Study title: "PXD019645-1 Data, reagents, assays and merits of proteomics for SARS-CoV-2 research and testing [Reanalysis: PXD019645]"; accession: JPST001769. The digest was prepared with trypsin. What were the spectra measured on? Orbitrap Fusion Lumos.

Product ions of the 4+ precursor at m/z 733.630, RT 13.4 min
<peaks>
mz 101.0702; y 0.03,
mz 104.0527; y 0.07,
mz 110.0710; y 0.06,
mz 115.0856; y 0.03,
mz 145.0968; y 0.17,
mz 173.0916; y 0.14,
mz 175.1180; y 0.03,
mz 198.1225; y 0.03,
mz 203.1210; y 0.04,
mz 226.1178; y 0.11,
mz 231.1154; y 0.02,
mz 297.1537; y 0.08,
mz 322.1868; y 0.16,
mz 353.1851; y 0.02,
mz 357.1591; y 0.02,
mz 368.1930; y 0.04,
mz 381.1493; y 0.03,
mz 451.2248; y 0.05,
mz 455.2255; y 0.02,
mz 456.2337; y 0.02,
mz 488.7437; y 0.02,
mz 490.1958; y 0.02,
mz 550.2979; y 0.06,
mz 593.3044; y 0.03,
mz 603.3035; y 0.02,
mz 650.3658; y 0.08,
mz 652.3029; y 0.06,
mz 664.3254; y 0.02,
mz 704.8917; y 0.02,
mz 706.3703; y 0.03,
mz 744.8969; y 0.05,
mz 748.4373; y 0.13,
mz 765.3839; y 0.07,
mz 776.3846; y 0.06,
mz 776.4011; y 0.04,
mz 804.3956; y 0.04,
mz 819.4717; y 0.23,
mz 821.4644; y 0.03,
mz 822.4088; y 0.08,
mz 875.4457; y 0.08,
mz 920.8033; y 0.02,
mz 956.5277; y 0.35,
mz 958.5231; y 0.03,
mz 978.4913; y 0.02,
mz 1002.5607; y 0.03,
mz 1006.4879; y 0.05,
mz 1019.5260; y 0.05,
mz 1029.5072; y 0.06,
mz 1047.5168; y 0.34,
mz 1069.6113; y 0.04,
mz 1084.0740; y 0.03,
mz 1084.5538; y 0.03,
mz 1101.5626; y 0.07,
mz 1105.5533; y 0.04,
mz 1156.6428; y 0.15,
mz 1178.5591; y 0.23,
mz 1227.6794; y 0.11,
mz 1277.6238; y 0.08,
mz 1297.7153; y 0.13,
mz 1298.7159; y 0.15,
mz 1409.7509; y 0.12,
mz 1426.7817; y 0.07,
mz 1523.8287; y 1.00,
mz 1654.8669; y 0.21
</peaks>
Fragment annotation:
175.1180  y1
322.1868  y2
451.2248  y3
226.1178  y3 2+
550.2979  y4
748.4373  y6
819.4717  y7
956.5277  y8
1069.6113  y9
1156.6428  y10
1227.6794  y11
1298.7159  y12
1426.7817  y13
1523.8287  y14
1654.8669  y15
173.0916  b2
652.3029  b6
765.3839  b7
822.4088  b8
488.7437  b10 2+
1047.5168  b11
1178.5591  b12
1277.6238  b13
1409.7509  y13-NH3
704.8917  y13-H2O 2+
804.3956  b8-H2O
1029.5072  b11-H2O
145.0968  a2
1019.5260  a11
203.1210  internal-MV-CO
231.1154  internal-MV
297.1537  internal-PQA
357.1591  internal-MPQ
368.1930  internal-PQAA
381.1493  internal-DQH
455.2255  internal-PQAAS
101.0702  immonium Q
104.0527  immonium M
110.0710  immonium H
Ranked matches: {"TAVDQHLGPGAMVMPQAASLHAVVVEFR": 0.99}
Formula: C129H207N37O37S2; Matched intensity: 83%; Cleavages seen: 21 of 27; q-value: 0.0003; Order not shown by the fragments: T1-A2, V3-H6, P9-G10